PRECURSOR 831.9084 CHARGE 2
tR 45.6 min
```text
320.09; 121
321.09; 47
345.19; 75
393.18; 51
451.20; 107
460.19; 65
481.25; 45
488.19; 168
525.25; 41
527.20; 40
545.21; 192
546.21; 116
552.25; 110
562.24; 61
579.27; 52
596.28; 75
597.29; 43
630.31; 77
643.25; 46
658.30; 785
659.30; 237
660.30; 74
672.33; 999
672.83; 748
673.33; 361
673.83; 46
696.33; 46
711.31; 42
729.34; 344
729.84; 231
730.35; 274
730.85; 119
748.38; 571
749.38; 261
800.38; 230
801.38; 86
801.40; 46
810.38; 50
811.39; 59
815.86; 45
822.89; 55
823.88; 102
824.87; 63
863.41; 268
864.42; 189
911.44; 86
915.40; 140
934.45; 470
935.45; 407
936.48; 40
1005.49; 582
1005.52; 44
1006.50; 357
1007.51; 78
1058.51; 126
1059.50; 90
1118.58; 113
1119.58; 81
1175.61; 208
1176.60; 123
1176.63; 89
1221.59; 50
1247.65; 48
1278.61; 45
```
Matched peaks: 451.20 y3; 552.25 y4; 748.38 y6; 863.41 y7; 934.45 y8; 1005.49 y9; 1118.58 y10; 1175.61 y11; 672.33 y13++; 729.84 y14++; 320.09 b3; 488.19 b5; 545.21 b6; 658.30 b7; 729.34 b8; 800.38 b9; 915.40 b10; 579.27 y11-H2O++; 527.20 b6-H2O; 711.31 b8-H2O; 460.19 a5; 630.31 a7; 822.89 prec-H2O++; 823.88 prec-NH3++; 659.30 b7 iso1; 749.38 y6 iso1; 801.38 b9 iso1; 864.42 y7 iso1; 1119.58 y10 iso1; 1176.60 y11 iso1
Candidates, best first: {"GFDPAGLAADPVTFER": "99%"}
Share of listed intensity explained: 64%; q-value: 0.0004

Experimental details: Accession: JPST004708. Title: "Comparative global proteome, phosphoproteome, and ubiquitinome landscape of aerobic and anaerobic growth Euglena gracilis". This one is from Euglena gracilis. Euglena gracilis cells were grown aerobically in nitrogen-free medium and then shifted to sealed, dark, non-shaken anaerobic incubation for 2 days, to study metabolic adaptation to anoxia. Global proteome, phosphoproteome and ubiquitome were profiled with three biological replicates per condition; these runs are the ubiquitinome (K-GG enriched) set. Recorded for this sample: strain: NIES-48; material: cells; treatment: aerobic; medium: nitrogen-free modified Cramer-Myers medium pH 3.5; extract: K-epsilon-GG ubiquitin remnant peptide enrichment; method: timsTOF HT, 60 min gradient, DDA. Protein cleavage by trypsin. MS2 resolution: low (0.5 m/z tolerance).